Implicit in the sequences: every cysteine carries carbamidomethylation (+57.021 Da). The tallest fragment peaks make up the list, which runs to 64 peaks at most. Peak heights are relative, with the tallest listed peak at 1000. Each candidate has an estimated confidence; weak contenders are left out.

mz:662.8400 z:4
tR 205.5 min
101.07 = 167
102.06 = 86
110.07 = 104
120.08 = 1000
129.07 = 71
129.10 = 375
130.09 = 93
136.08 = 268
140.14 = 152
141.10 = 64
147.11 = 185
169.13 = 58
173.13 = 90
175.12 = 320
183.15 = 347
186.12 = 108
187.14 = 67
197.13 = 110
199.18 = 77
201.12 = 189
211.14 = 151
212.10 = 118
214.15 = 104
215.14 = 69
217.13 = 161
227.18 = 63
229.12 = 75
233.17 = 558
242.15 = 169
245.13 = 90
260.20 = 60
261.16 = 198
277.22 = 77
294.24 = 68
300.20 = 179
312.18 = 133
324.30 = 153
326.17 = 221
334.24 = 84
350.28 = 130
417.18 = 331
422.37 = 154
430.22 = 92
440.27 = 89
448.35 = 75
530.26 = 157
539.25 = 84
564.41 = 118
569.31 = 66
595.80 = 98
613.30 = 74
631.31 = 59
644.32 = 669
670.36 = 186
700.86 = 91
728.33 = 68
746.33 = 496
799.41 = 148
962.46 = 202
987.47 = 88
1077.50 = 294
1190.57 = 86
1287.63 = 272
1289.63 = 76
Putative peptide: FIPFGDITDIQIPLDYETEKHR isolated at M+1
Estimated confidence: high
Calculated monoisotopic mass: 2646.3330 Da
Share of listed intensity explained: 68%
Backbone bonds with an ion: 12 of 21
Source protein: Peptidyl-prolyl cis-trans isomerase E (PPIE, Q9UNP9)
Location: 26-47
Peak labels: 101.07 = Imm-Q | 102.06 = Imm-E | 110.07 = Imm-H | 120.08 = Imm-F | 136.08 = Imm-Y | 175.12 = y1 | 183.15 = int. IP-CO | 187.14 = int. IT-CO | 197.13 = int. IT-H2O | 201.12 = int. DI-CO | 211.14 = int. IP | 214.15 = int. IQ-CO | 215.14 = int. IT | 217.13 = int. PF-CO | 229.12 = int. DI | 233.17 = a2 | 242.15 = int. IQ | 245.13 = int. PF | 261.16 = b2 | 312.18 = y2 | 326.17 = int. PLD | 417.18 = int. PFGD | 440.27 = y3 | 530.26 = int. PFGDI | 539.25 = y8++ | 569.31 = y4 | 595.80 = y9++ | 631.31 = int. PFGDIT | 644.32 = y10++ | 670.36 = y5 | 700.86 = y11++ | 799.41 = y6 | 962.46 = y7 | 1077.50 = y8 | 1190.57 = y9 | 1287.63 = y10

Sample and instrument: Taxon: Homo sapiens. The sample: material: peripheral blood mononuclear cells; treatment: untreated control; extract: nuclear proteins; method: Q Exactive LC-MS/MS. Fragmentation by HCD.